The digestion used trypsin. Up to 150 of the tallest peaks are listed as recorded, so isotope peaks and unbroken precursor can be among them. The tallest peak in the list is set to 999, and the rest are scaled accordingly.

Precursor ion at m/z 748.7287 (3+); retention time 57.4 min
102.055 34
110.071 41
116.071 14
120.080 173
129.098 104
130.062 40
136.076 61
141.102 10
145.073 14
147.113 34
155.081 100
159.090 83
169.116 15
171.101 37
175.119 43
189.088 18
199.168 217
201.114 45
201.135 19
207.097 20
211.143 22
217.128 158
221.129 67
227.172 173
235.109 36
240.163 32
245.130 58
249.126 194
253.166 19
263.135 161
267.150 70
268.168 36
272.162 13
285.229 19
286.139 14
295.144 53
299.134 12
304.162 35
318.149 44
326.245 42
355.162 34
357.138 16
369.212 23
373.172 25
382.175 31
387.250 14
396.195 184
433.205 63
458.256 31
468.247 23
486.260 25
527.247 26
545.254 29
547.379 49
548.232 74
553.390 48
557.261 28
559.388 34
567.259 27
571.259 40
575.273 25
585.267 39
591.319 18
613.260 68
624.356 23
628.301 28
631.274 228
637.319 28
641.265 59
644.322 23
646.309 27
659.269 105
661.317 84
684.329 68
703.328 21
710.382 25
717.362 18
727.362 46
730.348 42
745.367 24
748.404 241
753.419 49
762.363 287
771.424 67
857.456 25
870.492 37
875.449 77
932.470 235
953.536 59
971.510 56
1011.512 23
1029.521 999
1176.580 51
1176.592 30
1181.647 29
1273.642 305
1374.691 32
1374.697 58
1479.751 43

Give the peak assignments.
102.055 → immonium E
120.080 → immonium F
155.081 → int PG
175.119 → y1
245.130 → int PF
268.168 → int PGI
272.162 → int VAT
304.162 → y2
326.245 → b3
369.212 → int PGIT
373.172 → y6-NH3(2+)
433.205 → y3
548.232 → y4
661.317 → y5
753.419 → b8-H2O
762.363 → y6
771.424 → b8
870.492 → b9
875.449 → y7
932.470 → y8
953.536 → b10-H2O
1011.512 → y9-H2O
1029.521 → y9
1176.592 → y10
1273.642 → y11
1374.691 → y12

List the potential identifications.
IIVATGSEVTPFPGITIDEER 99%

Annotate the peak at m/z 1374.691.
The peak at m/z 1374.691 comes from y12, that is, the last 12 residues (TPFPGITIDEER), charge 1+.

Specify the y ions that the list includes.
y1, y2, y3, y4, y5, y6, y7, y8, y9, y10, y11 and y12.

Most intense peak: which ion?
m/z 1029.521 is due to y9, that is, the last 9 residues (PGITIDEER), charge 1+.

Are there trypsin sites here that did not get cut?
Count: 0.